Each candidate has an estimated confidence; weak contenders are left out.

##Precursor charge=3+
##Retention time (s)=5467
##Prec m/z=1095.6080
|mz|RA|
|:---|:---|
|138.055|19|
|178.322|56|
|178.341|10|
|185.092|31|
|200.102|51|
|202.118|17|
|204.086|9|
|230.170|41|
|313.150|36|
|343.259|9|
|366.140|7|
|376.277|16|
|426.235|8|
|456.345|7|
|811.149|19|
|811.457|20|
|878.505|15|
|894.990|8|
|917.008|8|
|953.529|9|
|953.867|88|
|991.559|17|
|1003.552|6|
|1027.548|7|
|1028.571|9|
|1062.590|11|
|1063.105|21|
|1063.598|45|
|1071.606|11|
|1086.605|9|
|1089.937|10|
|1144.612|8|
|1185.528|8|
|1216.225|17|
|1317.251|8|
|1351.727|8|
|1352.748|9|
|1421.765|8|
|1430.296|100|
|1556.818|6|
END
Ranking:
#1 (+42.01)-AAQIPESDQIK(+229.16)QFK(+229.16)EFLGTYNK(+229.16) (probable)
Modifications: acetylation on the N-terminus, a TMT 6/10/11-plex tag on K11, a TMT 6/10/11-plex tag on K14 and a TMT 6/10/11-plex tag on K22
Chemical formula: C142[13C]12H241N32[15N]3O43
Explained intensity: 41%
Bonds covered: 9 of 21
Protein: Mitochondrial import inner membrane translocase subunit Tim9 (TIMM9, Q9Y5J7)
Species: Homo sapiens
Observed mass: 3283.802 Da
Explained peaks: y1 +K(+229.16) 376.277, y5 811.457, y7 +FL 1071.606, y11++ 917.008, y14++ +QIK(+229.16) 1216.225, y16++ +SD 1317.251, y18++ +PE 1430.296, y19+++ +I 991.559, b2 +(+42.01)-AA 185.092, b3 +Q 313.150, b4 +I 426.235, y18-NH3++ 1421.765, parent-NH3+++ 1089.937, cleaved tag 230.170

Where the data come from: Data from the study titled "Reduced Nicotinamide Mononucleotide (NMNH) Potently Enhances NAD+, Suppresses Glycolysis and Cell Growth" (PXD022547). The specimen is from Homo sapiens. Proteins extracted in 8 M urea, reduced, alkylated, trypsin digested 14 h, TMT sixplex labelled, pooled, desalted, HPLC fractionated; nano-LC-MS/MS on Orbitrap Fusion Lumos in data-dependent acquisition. The sample: material: cultured cells. Proteins were digested with trypsin. Acquired on Orbitrap Fusion Lumos with HCD.